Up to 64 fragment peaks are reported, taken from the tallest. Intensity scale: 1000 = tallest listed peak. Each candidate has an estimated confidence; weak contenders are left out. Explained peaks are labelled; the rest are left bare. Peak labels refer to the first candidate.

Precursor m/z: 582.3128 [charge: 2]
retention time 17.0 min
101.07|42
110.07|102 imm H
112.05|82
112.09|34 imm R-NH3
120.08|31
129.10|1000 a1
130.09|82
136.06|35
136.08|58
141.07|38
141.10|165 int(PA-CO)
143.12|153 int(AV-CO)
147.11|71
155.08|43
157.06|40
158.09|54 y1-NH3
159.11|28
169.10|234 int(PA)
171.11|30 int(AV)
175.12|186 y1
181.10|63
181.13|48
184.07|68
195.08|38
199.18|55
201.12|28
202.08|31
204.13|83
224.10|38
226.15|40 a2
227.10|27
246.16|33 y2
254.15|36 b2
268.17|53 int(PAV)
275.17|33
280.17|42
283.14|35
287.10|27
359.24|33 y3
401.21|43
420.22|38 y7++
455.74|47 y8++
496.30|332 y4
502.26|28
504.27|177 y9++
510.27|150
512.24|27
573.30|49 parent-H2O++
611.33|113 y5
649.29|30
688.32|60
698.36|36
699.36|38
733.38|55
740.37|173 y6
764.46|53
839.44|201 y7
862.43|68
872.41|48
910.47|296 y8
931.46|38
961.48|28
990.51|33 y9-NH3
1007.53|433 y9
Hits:
1) (+57.02)-VPAVEDHLAR: 90%
Mods: carbamidomethylation on the N-terminus; Calculated mass: 1162.6095 Da; Share of listed intensity explained: 68%; Observed mass: 1162.611 Da

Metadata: Species sampled: Methylomonas sp. Conditions of this sample: strain: DH-1; material: cells; medium: nitrate mineral salts medium with 20% methane. The proteins underwent trypsin digestion. Mass spectrometer Q Exactive Plus, fragmentation HCD.